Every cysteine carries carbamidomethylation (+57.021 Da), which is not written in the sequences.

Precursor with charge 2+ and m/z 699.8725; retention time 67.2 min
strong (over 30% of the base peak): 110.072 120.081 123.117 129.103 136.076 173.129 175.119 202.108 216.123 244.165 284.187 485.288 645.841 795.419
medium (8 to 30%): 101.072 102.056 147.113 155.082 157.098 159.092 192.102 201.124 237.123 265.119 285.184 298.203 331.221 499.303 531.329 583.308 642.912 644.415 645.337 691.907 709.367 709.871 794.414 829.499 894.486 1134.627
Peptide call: YTGTFNALATIAR (0.90)
Formula: C63H99N17O19 | Theoretical neutral mass: 1397.7303 Da | Explained intensity: 28% | Backbone bonds with an ion: 5 of 12 | Organism: Ectocarpus siliculosus | Measured neutral mass: 1397.730 Da | Order taken from the database: Y1-T2, G3-F5, N6-A7, A9-A12
Fragment annotation: immonium F 120.081 | immonium Y 136.076 | y_1 175.119 | a_2 237.123 | b_2 265.119 | y_5 531.329 | y_6 644.415 | y_8 829.499 | y_11 1134.627

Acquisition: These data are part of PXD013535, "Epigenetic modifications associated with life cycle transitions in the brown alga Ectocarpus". Sampled organism(s): Ectocarpus siliculosus. Sample details: strain: Ec32; material: histones from isolated nuclei; extract: acid-extracted histones, SDS-PAGE gel band, protease digest. Enzymatic digestion was performed using trypsin. Precursors were fragmented using HCD; instrument: Q Exactive HF-X.